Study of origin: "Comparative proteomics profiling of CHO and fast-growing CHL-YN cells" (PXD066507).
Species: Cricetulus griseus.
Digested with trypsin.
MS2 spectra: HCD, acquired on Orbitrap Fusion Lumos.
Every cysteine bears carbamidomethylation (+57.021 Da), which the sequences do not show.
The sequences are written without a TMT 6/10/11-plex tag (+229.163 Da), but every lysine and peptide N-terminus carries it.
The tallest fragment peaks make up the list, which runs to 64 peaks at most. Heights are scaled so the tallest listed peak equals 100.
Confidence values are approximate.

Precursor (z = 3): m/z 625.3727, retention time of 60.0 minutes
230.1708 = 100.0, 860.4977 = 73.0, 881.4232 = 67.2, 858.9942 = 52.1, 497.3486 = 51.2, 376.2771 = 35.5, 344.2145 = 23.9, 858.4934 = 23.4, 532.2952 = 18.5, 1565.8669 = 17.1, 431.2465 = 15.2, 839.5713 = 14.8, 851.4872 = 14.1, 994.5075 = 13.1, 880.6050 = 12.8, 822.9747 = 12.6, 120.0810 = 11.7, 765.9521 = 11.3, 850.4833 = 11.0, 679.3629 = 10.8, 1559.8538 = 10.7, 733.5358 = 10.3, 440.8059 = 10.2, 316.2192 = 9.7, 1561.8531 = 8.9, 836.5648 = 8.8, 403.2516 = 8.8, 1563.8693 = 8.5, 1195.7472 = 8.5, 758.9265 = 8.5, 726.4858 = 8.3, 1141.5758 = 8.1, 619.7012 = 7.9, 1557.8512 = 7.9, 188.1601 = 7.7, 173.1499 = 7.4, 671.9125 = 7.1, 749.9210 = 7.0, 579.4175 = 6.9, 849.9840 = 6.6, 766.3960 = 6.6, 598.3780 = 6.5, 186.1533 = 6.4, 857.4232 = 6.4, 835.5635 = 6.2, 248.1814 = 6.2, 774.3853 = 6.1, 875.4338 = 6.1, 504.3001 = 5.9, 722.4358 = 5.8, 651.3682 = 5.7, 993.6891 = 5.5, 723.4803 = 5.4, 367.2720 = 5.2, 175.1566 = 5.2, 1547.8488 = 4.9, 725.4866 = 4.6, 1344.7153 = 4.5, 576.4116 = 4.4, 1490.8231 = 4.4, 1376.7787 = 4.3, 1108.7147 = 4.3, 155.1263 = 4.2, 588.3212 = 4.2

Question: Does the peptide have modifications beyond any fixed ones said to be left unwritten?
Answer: No.

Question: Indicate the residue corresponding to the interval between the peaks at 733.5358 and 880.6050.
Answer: Here the gap is 147.0692, a match for phenylalanine (F) with its residue mass of 147.0684.

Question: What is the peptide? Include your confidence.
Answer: NSTFSDIFKK (confidence 0.99)

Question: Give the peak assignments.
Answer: 120.0810 immonium F; 230.1708 tag ion; 316.2192 a1; 344.2145 b1; 367.2720 y2++; 376.2771 y1; 403.2516 a2; 431.2465 b2; 440.8059 y3++; 497.3486 y4++; 504.3001 a3; 532.2952 b3; 598.3780 y6++; 619.7012 parent-NH3+++; 651.3682 a4; 671.9125 y7++; 679.3629 b4; 722.4358 y8++; 733.5358 y2; 749.9210 b9++; 765.9521 y9++; 766.3960 b5; 880.6050 y3; 881.4232 b6; 993.6891 y4; 994.5075 b7; 1108.7147 y5; 1141.5758 b8; 1195.7472 y6

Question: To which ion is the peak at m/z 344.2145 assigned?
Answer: m/z 344.2145 represents b1, namely the first residue (N), charge 1+.

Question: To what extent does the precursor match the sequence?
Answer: Calculated m/z 625.3712 implies an error of +2.4 ppm.

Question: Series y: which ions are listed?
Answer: y1, y2, y3, y4, y5, y6, y7, y8 and y9.